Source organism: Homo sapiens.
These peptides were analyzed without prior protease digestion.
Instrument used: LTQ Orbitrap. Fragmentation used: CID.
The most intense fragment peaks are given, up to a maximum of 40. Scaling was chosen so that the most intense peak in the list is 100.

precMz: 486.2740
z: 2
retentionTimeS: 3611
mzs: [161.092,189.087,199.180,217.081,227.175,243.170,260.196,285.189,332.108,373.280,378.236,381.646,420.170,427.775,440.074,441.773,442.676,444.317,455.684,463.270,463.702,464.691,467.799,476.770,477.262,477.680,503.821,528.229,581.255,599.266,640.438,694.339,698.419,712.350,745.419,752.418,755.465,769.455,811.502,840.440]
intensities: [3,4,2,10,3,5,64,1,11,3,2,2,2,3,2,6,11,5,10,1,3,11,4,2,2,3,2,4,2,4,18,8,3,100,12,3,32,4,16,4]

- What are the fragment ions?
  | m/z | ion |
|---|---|
| 260.20 | y2 +KI |
| 373.28 | y3 +I |
| 444.32 | y4 +A |
| 640.44 | y6 +PV |
| 755.47 | y7 +D |
| 378.24 | y7²⁺ |
| 217.08 | b2 +SE |
| 332.11 | b3 +D |
| 528.23 | b5 +PV |
| 599.27 | b6 +A |
| 712.35 | b7 +I |
| 840.44 | b8 +K |
| 243.17 | y2-NH3 |
| 581.26 | b6-H2O |
| 694.34 | b7-H2O |
| 189.09 | a2 |

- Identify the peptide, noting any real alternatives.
  1. SEDPVAIKI 0.99

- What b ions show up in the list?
  b2, b3, b5, b6, b7 and b8.

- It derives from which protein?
  Ubiquitin carboxyl-terminal hydrolase 10 (USP10, Q14694), residues 388 to 396.

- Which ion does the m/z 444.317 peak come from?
  The ion observed at m/z 444.317 is y4. It represents the last 4 residues (AIKI), charge 1+.

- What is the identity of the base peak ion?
  m/z 712.350 is labelled b7, which refers to the first 7 residues (SEDPVAI), charge 1+.